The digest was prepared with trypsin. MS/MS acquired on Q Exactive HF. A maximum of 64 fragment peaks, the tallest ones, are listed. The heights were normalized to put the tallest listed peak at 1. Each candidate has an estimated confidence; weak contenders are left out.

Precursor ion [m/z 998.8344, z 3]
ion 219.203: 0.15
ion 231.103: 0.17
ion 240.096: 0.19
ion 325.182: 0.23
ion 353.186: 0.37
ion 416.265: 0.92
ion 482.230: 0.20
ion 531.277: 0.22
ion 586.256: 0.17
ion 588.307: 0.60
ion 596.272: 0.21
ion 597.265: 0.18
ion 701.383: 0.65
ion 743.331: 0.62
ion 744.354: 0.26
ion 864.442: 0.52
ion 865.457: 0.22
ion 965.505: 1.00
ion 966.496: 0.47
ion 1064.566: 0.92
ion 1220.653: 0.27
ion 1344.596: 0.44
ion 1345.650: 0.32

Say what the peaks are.
240.096 b2; 325.182 a3; 353.186 b3; 416.265 y4; 482.230 b4; 531.277 y5; 588.307 y6; 596.272 b5; 701.383 y7; 743.331 b6; 864.442 y8; 965.505 y9; 1064.566 y10; 1220.653 y12; 1344.596 b11

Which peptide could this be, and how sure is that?
(-17.03)-QQIENFKPNFDVTETGVVTYIGDGIAR, probability 99%

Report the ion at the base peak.
The peak at m/z 965.505 belongs to y9, i.e. the last 9 residues (TYIGDGIAR), charge 1+.